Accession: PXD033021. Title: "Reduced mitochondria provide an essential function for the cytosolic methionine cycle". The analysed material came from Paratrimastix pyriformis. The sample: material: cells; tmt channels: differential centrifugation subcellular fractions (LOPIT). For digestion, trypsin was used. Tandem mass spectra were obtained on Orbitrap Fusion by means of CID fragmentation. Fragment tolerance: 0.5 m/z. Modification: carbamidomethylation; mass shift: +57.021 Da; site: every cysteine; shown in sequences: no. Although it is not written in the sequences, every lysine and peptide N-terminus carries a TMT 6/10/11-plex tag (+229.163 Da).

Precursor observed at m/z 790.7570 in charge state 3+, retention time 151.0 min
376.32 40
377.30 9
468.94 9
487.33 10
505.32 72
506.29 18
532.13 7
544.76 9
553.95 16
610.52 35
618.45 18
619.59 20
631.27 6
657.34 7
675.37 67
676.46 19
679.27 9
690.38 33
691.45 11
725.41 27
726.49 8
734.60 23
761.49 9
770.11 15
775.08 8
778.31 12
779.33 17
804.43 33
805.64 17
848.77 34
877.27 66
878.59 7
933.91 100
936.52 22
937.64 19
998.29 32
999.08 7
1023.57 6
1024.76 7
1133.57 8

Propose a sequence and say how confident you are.
M[+15.9949]VDVVFSTLDDVEGLEK (99%)

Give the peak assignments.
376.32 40 y1
377.30 9 unassigned
468.94 9 b6^2+
487.33 10 y2-18
505.32 72 y2
506.29 18 y2 isotope
532.13 7 unassigned
544.76 9 unassigned
553.95 16 b8-18^2+
610.52 35 b9-18^2+
618.45 18 y3
619.59 20 b9^2+
631.27 6 unassigned
657.34 7 y4-18
675.37 67 y4
676.46 19 y4 isotope
679.27 9 unassigned
690.38 33 b4
691.45 11 b4 isotope
725.41 27 b11-18^2+
726.49 8 unassigned
734.60 23 b11^2+
761.49 9 a5
770.11 15 unassigned
775.08 8 b12-18^2+
778.31 12 unassigned
779.33 17 unassigned
804.43 33 y5
805.64 17 unassigned
848.77 34 b13^2+
877.27 66 b14^2+
878.59 7 unassigned
933.91 100 b15^2+
936.52 22 b6
937.64 19 unassigned
998.29 32 b16^2+
999.08 7 unassigned
1023.57 6 b7
1024.76 7 unassigned
1133.57 8 y8

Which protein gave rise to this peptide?
Citrate lyase alpha chain (PAPYR_9652, A0ABQ8U7X2), residues 885 to 901.

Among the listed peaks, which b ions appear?
b4, b6, b7, b9, b11, b13, b14, b15 and b16.

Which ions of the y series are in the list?
y1, y2, y3, y4, y5 and y8.